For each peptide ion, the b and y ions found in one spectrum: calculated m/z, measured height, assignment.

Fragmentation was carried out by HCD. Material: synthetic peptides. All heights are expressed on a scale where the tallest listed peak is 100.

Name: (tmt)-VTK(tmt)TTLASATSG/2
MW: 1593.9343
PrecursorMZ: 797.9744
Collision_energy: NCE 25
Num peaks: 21
163.071 1 y2
264.119 5 y3
329.239 7 b1
335.156 1 y4
422.188 2 y5
430.286 2 b2
493.225 2 y6
551.865 16 b6^2
587.384 27 b7^2
630.900 31 b8^2
666.419 62 b9^2
716.942 100 b10^2
760.458 52 b11^2
787.544 2 b3
888.592 1 b4
989.640 1 b5
1102.724 3 b6
1173.761 4 b7
1260.793 2 b8
1266.710 4 y11
1331.830 2 b9

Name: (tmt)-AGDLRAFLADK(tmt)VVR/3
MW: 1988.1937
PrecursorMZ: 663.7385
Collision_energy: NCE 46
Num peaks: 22
120.081 30 imm(F)
175.119 96 y1
274.187 9 y2
301.207 17 b1
358.229 13 b2
365.760 13 y4^2
371.724 6 b5^2
373.256 3 y3
423.274 1 y5^2
473.256 100 b3
480.777 3 b7^2
586.340 7 b4
624.387 4 y9^2
630.351 13 b10^2
730.514 23 y4
742.441 3 b5
758.980 26 y11^2
845.541 4 y5
908.048 3 b13^2
1029.662 3 y7
1247.767 6 y9
1259.695 4 b10

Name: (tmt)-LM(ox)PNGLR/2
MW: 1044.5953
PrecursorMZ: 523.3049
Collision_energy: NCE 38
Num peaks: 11
175.119 100 y1
288.203 4 y2
343.254 51 b1
345.224 6 y3
459.267 2 y4
490.290 31 b2
556.320 34 y5
701.385 2 b4
703.356 3 y6
758.407 8 b5
871.491 2 b6

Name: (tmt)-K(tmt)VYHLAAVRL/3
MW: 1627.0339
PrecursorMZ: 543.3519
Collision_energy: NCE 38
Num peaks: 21
132.102 18 y1
288.203 4 y2
294.218 28 b1^2
343.752 40 b2^2
387.271 5 y3
390.248 9 y7^2
425.284 58 b3^2
458.309 14 y4
493.813 100 b4^2
529.346 63 y5
550.355 37 b5^2
585.874 51 b6^2
587.428 11 b1
621.392 37 b7^2
642.430 44 y6
670.926 18 b8^2
686.497 4 b2
779.489 28 y7
849.560 11 b3
942.552 14 y8
1041.620 9 y9

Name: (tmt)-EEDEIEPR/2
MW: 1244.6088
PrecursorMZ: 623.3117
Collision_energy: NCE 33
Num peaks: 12
175.119 8 y1
272.172 100 y2
359.213 4 b1
488.255 3 b2
514.298 6 y4
603.282 16 b3
643.341 9 y5
732.325 8 b4
758.368 1 y6
845.409 5 b5
887.411 1 y7
974.452 19 b6

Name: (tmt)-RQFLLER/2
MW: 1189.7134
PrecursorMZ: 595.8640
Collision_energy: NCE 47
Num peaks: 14
175.119 100 y1
304.162 5 y2
386.271 14 b1
387.745 9 b4^2
417.246 5 y3
444.287 3 b5^2
508.808 2 b6^2
514.330 3 b2
530.330 4 y4
661.398 6 b3
677.398 5 y5
774.482 5 b4
805.457 5 y6
887.566 1 b5

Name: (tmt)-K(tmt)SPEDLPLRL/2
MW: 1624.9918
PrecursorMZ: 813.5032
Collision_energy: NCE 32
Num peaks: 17
288.203 4 y2
401.287 1 y3
498.340 33 y4
508.295 24 b5^2
564.837 12 b6^2
587.428 22 b1
611.424 100 y5
669.905 4 b8^2
674.460 9 b2
726.451 9 y6
747.956 10 b9^2
900.555 9 b4
952.546 6 y8
1015.582 68 b5
1039.578 8 y9
1128.667 7 b6
1338.803 2 b8

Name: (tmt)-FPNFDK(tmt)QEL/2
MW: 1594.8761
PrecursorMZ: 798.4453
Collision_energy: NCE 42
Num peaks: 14
132.102 2 y1
377.239 100 b1
474.291 4 b2
588.334 11 b3
604.347 3 b6^2
668.377 3 b7^2
732.898 2 b8^2
735.403 4 b4
746.461 34 y4
850.430 20 b5
861.488 8 y5
1008.556 7 y6
1122.599 5 y7
1219.652 24 y8

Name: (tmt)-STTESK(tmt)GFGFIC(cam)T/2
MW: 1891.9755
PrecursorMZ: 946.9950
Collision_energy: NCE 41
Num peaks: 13
120.066 5 y1
280.096 64 y2
317.202 100 b1
418.250 63 b2
519.298 40 b3
546.819 20 b6^2
575.329 26 b7^2
648.340 91 b4
648.864 33 b8^2
677.374 81 b9^2
735.372 37 b5
750.909 26 b10^2
807.451 7 b11^2

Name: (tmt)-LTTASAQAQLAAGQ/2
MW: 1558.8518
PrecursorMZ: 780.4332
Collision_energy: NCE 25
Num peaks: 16
147.076 72 y1
204.098 64 y2
275.135 60 y3
346.172 48 y4
459.256 28 y5
616.387 32 b4
658.352 12 y7
703.419 20 b5
774.456 52 b6
902.514 84 b7
973.552 68 b8
1101.610 100 b9
1214.694 68 b10
1285.731 60 b11
1356.768 16 b12
1413.790 16 b13

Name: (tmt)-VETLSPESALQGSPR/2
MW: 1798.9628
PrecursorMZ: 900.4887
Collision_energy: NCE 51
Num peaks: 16
175.119 44 y1
272.172 30 y2
329.239 78 b1
359.204 5 y3
416.225 10 y4
458.281 100 b2
544.284 3 y5
559.329 65 b3
657.368 2 y6
672.413 29 b4
728.405 2 y7
759.445 27 b5
815.437 4 y8
985.540 2 b7
1041.532 1 y10
1072.572 1 b8

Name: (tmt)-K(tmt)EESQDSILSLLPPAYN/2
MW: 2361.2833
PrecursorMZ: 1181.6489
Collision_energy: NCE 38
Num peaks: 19
296.124 7 y2
464.214 18 y4
561.267 100 y5
587.428 7 b1
688.377 41 b8^2
716.471 5 b2
744.919 39 b9^2
788.435 33 b10^2
844.977 5 b11^2
845.513 7 b3
932.545 3 b4
1060.604 4 b5
1175.631 17 b6
1262.663 8 b7
1375.747 7 b8
1488.831 6 b9
1575.863 4 b10
1688.947 3 b11
1802.031 2 b12

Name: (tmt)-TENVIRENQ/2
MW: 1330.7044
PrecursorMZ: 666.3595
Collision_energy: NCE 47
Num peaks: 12
147.076 7 y1
261.119 3 y2
331.218 14 b1
460.260 33 b2
471.782 5 b6^2
536.303 5 b7^2
574.303 100 b3
659.347 6 y5
673.372 61 b4
786.456 15 b5
872.458 11 y7
1001.501 6 y8